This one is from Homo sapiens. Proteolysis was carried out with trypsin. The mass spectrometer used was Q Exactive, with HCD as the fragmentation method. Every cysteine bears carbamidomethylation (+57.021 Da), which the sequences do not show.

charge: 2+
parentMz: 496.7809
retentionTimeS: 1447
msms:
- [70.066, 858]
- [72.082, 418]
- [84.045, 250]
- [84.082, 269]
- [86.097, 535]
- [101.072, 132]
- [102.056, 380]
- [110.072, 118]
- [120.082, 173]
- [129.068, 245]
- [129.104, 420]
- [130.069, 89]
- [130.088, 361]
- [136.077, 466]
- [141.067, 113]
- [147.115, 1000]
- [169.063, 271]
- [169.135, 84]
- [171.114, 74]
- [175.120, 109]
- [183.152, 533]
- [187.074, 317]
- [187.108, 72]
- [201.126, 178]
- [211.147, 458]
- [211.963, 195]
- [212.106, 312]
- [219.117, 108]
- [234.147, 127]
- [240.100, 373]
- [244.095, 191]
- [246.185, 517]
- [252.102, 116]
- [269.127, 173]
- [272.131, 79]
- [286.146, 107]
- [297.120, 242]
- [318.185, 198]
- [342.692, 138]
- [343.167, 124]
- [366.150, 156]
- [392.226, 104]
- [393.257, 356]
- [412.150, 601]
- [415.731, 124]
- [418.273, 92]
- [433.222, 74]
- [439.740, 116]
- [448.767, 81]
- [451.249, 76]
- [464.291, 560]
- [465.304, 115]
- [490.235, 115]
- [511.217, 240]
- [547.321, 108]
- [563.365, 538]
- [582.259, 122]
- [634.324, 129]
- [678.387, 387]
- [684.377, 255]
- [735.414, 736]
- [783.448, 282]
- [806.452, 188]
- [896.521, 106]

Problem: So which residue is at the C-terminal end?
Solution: K, lysine.

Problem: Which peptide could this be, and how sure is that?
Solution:
  EKGDVAFVK (confidence 99%)

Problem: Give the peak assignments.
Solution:
- V immonium, 72.082
- E-H2O immonium, 84.045
- K-NH3 immonium, 84.082
- a1, 102.056
- F immonium, 120.082
- y1-H2O, 129.104
- y1-NH3, 130.088
- y1, 147.115
- y2, 246.185
- internal DVA, 286.146
- internal VAF, 318.185
- internal GDVA, 343.167
- y3, 393.257
- y4, 464.291
- y5, 563.365
- y6, 678.387
- y7, 735.414

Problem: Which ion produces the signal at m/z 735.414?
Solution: mz=735.414; ion=y7; description=the last 7 residues (GDVAFVK), charge 1+

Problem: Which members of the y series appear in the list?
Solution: y1, y2, y3, y4, y5, y6 and y7.

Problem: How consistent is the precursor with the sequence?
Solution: Against the calculated m/z of 496.7742, the error is +13.5 ppm.

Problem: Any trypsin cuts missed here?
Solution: Yes, 1; the enzyme did not cut after K2.